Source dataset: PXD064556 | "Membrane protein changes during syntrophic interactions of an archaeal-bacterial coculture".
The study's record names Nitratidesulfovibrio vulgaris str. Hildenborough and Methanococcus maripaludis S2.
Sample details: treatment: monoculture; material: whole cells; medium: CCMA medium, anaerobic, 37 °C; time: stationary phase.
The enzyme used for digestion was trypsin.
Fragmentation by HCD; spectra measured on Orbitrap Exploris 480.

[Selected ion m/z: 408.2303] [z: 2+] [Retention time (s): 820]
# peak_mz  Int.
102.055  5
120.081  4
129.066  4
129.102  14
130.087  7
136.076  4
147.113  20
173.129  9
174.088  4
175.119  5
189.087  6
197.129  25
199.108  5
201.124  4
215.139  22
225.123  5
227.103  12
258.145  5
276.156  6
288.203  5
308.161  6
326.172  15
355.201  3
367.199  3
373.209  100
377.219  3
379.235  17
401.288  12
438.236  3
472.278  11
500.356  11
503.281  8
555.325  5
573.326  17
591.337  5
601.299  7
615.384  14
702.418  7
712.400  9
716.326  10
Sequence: ELTVPEK
Match confidence: 99%
Other candidates: none in contention
Modified residues: none
Intensity explained: 65%
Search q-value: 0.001
Protein: DNA-directed RNA polymerase subunit Rpo1N (rpoA1, Q6LXI8)
Residues: 349-355
Neutral mass: 814.446 Da
Fragment assignments:
102.06	a1
129.10	y1-H2O
130.09	y1-NH3
147.11	y1
173.13	internal-TV-CO
197.13	internal-VP
199.11	internal-PE-CO
201.12	internal-TV
215.14	a2
225.12	b2-H2O
227.10	internal-PE
258.15	y2-H2O
276.16	y2
326.17	b3-H2O
355.20	y3-H2O
373.21	y3
472.28	y4
573.33	y5
Likely also present: VDYAGYK (2+), giving y3 367.20, y4 438.24, y5 601.30, y6 716.33